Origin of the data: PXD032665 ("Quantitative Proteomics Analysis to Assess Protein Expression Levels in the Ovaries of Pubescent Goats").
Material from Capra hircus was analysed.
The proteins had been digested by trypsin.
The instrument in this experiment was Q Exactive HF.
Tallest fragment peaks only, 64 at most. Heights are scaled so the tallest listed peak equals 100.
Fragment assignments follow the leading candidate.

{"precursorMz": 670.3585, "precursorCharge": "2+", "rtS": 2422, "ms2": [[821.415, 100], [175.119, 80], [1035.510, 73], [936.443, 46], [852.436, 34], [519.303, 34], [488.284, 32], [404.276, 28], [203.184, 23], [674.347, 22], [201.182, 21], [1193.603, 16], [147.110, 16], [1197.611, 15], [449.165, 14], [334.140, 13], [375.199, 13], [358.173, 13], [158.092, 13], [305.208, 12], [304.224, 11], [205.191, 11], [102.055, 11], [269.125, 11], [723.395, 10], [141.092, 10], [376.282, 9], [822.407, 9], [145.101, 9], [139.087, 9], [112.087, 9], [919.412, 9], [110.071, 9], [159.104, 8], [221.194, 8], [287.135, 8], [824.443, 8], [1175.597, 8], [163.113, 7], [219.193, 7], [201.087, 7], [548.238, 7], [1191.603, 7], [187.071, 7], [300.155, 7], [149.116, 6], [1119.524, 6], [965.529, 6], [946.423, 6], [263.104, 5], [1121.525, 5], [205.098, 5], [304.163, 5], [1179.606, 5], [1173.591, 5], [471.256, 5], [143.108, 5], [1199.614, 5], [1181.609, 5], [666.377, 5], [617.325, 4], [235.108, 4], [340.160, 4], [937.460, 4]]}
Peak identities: 102.055 (imm. E), 112.087 (imm. R-NH3), 158.092 (y1-NH3+), 175.119 (y1+), 187.071 (GE internal), 201.087 (AE internal), 205.098 (FG internal), 235.108 (DF-CO internal), 263.104 (DF internal), 287.135 (y2-NH3+), 300.155 (GEI internal), 304.163 (y2+), 334.140 (FGE internal), 358.173 (y3-NH3+), 375.199 (y3+), 376.282 (a1+), 404.276 (b1+), 449.165 (DFGE internal), 471.256 (y4-NH3+), 488.284 (y4+), 519.303 (b2+), 617.325 (y5+), 666.377 (b3+), 674.347 (y6+), 723.395 (b4+), 821.415 (y7+), 824.443 (a5+), 852.436 (b5+), 919.412 (y8-NH3+), 936.443 (y8+), 965.529 (b6+)
Assignment: [+304.2054]-VDFGEIAER 0.99
Modified residues: an iTRAQ 8-plex tag on the N-terminus; Calculated mass: 1338.7086 Da; Matched intensity: 61%; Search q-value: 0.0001; From protein: E3 ubiquitin-protein ligase RNF213 (RNF213, A0A452EYY6); Position in protein: 1019-1027; Observed mass: 1338.702 Da; Order not shown by the fragments: none